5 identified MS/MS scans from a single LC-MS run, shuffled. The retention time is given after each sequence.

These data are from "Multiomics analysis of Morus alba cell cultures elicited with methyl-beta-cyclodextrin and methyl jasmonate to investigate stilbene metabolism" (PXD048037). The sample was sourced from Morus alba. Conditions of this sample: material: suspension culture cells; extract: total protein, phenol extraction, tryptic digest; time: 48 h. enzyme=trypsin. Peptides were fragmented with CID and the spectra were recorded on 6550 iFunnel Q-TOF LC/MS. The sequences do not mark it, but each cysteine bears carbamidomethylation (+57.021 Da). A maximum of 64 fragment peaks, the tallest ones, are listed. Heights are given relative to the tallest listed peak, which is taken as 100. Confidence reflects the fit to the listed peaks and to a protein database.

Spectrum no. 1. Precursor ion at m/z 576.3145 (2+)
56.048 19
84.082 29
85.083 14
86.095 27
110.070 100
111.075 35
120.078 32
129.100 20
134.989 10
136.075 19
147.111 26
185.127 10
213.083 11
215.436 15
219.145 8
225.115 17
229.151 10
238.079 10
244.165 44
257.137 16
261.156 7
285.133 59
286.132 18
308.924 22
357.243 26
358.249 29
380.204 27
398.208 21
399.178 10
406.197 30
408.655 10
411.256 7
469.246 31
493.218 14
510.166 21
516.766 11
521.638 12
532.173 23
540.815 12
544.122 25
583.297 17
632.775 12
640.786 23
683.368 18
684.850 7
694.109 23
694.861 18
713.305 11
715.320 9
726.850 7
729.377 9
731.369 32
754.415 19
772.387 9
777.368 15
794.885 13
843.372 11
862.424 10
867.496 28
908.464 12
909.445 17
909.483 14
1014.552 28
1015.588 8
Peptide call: HFLANPDLPK
Certainty: secure, 99%
Fragment matches:
mz,ion
147.111,y1
244.165,y2
357.243,y3
683.368,y6
754.415,y7
867.496,y8
1014.552,y9
285.133,b2
583.297,b5
908.464,b8
129.100,y1-H2O
380.204,b3-H2O
777.368,b7-H2O
257.137,a2
86.095,Imm-L/I
110.070,Imm-H
120.078,Imm-F
Eluted at 42.0 min

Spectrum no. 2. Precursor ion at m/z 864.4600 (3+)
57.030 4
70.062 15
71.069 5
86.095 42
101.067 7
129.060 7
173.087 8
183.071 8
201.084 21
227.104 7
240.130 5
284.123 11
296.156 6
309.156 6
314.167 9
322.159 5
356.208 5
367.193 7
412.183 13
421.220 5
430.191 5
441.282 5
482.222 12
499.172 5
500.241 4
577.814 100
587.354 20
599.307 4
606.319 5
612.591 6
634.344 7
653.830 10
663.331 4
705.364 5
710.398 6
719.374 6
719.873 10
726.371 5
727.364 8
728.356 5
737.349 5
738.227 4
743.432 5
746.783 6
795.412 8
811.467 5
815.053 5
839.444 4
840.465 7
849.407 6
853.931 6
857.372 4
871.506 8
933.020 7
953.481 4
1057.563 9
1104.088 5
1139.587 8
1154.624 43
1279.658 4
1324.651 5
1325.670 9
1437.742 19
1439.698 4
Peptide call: EALADVEEKPEIIPGEQGVIEVAR
Certainty: secure, 99%
Fragment matches:
mz,ion
587.354,y5
743.432,y7
871.506,y8
1057.563,y10
1154.624,y11
577.814,y11++
634.344,y12++
1104.088,y20++
1139.587,y21++
201.084,b2
314.167,b3
500.241,b5
599.307,b6
728.356,b7
857.372,b8
1324.651,b12
1437.742,b13
719.374,b13++
953.481,b18++
296.156,b3-H2O
367.193,b4-H2O
482.222,b5-H2O
653.830,b12-H2O++
227.104,internal PE
284.123,internal PGE
412.183,internal PGEQ
86.095,Imm-L/I
719.873,b13++ 13C
Eluted at 68.6 min

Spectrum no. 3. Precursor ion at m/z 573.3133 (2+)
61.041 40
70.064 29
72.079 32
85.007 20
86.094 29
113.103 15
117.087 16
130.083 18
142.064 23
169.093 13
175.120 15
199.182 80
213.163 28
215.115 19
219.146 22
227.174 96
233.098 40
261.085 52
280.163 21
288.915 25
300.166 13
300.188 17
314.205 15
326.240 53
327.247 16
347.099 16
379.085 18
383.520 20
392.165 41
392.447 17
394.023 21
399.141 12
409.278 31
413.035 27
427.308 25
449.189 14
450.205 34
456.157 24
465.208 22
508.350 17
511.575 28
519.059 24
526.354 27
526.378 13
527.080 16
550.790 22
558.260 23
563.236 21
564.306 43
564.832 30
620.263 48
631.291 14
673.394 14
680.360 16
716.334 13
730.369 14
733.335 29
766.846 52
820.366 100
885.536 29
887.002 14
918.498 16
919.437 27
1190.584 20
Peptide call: LLVSLGNGGCR
Certainty: probable, 90%
Fragment matches:
mz,ion
175.120,y1
392.165,y3
449.189,y4
563.236,y5
620.263,y6
733.335,y7
820.366,y8
919.437,y9
227.174,b2
326.240,b3
526.354,b5
508.350,b5-H2O
199.182,a2
564.306,parent-H2O++
300.188,internal LVS
72.079,Imm-V
86.094,Imm-L/I
Eluted at 46.0 min

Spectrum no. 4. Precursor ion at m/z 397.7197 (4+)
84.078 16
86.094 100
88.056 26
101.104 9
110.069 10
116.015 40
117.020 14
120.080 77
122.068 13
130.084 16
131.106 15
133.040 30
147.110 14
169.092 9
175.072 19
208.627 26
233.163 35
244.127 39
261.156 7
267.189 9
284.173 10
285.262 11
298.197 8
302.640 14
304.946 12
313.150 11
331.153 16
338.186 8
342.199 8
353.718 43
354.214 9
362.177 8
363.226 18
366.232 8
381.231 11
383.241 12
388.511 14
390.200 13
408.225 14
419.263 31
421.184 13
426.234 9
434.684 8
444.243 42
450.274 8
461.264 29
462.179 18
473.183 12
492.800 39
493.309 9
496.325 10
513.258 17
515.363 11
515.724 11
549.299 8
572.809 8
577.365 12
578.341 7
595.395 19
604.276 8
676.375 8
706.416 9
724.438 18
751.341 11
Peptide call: KDSLCFIEVIVHK
Certainty: secure, 99%
Fragment matches:
mz,ion
147.110,y1
284.173,y2
383.241,y3
496.325,y4
595.395,y5
298.197,y5++
724.438,y6
419.263,y7++
492.800,y8++
572.809,y9++
244.127,b2
444.243,b4
604.276,b5
302.640,b5++
751.341,b6
130.084,y1-NH3
706.416,y6-H2O
353.718,y6-H2O++
354.214,y6-NH3++
313.150,b3-H2O
426.234,b4-H2O
342.199,internal IEV
390.200,internal FIE
86.094,Imm-L/I
110.069,Imm-H
120.080,Imm-F
Eluted at 69.1 min

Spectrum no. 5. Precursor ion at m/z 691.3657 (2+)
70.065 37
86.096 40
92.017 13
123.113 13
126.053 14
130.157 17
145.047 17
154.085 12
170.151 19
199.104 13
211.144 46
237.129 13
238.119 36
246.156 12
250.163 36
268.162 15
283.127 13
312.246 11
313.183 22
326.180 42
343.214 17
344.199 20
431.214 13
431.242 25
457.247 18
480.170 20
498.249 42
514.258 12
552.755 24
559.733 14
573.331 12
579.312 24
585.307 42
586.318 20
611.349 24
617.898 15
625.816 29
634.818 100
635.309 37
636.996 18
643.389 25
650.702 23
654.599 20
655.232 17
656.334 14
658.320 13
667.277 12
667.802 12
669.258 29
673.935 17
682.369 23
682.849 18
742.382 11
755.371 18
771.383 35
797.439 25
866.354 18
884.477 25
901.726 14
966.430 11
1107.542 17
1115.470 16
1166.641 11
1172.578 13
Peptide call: IPTGELWAGNPAR
Certainty: secure, 99%
Fragment matches:
mz,ion
246.156,y2
343.214,y3
457.247,y4
585.307,y6
771.383,y7
884.477,y8
634.818,y12++
211.144,b2
498.249,b5
611.349,b6
326.180,y3-NH3
625.816,y12-H2O++
682.369,parent-H2O++
682.849,parent-NH3++
70.065,Imm-P
86.096,Imm-L/I
Eluted at 53.2 min